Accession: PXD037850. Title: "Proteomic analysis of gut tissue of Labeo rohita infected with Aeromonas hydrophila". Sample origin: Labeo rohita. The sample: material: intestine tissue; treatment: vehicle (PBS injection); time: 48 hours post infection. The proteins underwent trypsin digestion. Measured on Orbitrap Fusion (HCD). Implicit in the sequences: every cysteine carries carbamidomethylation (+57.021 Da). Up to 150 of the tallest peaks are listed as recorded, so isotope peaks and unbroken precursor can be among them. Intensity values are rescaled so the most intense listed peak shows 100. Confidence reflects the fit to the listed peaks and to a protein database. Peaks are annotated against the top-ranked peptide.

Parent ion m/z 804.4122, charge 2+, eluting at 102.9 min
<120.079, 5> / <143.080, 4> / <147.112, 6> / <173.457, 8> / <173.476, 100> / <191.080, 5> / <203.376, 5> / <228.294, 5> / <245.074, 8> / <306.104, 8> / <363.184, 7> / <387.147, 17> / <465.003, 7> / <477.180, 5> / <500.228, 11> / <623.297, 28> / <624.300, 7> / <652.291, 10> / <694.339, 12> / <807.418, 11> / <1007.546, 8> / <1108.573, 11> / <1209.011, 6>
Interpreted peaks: 143.080: b1 | 147.112: y1 | 245.074: int DE | 363.184: y3 | 387.147: b3 | 500.228: b4 | 623.297: y5 | 624.300: y5 M+1 | 694.339: y6 | 807.418: y7 | 1007.546: y9 | 1108.573: y10
Interpretation: (+43.01)-VDELTSLLAPYSEK (prob. 0.85)
Modified residues: carbamylation on the N-terminus | Error: +0.5 ppm | Share of listed intensity explained: 44% | Order not fixed by the main ion series: D2-E3, S6-L7, P10-Y11, S12-E13